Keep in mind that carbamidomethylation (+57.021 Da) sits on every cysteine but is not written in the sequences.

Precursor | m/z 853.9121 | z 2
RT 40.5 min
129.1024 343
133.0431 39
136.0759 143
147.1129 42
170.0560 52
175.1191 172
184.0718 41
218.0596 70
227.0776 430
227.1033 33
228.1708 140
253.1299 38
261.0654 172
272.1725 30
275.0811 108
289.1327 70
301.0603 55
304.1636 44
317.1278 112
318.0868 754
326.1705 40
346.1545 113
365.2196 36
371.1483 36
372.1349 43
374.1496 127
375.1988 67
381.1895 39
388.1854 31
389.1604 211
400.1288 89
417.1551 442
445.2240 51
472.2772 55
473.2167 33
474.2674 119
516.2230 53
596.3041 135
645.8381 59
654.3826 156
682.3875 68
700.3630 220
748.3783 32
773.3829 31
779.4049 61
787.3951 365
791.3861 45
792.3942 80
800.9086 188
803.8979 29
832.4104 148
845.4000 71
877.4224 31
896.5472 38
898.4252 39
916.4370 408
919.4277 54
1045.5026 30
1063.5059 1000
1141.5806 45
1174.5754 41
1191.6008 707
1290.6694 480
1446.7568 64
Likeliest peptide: [+43.0058]-GCGVVKFESPEVAER
Match confidence: 0.99
Error: +0.2 ppm
Bonds covered: 13 of 14
Source protein: Heterogeneous nuclear ribonucleoprotein M (HNRNPM, P52272)
Location: 693-707
Taxon: Homo sapiens
Observed mass: 1705.810 Da
Order taken from the database: P10-E11
Interpreted peaks: imm(C(cam)) at 133.04, y1 at 175.12, int. CG at 218.06, int. PE at 227.10, int. VK at 228.17, b2 at 261.07, y2 at 304.16, int. CGV at 317.13, b3 at 318.09, int. PEV at 326.17, y3 at 375.20, a4 at 389.16, b4 at 417.16, y4 at 474.27, b5 at 516.22, y10++ at 596.30, y11++ at 645.84, y6 at 700.36, b7-H2O at 773.38, y7 at 787.40, b7 at 791.39, y14++ at 803.90, prec-NH3++ at 845.40, y8-H2O at 898.43, y8 at 916.44, y9-H2O at 1045.50, y9 at 1063.51, y10-NH3 at 1174.58, y10 at 1191.60, y11 at 1290.67, y13 at 1446.76

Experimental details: Sample source (organism): Homo sapiens. Recorded for this sample: clinical group: histologically normal; time: adult; material: natural killer cells; extract: basic reversed-phase peptide fractionation; method: basic reversed-phase fractionation, LTQ Orbitrap Elite; fraction: 23. Proteins were proteolysed with trypsin. Fragmentation = HCD.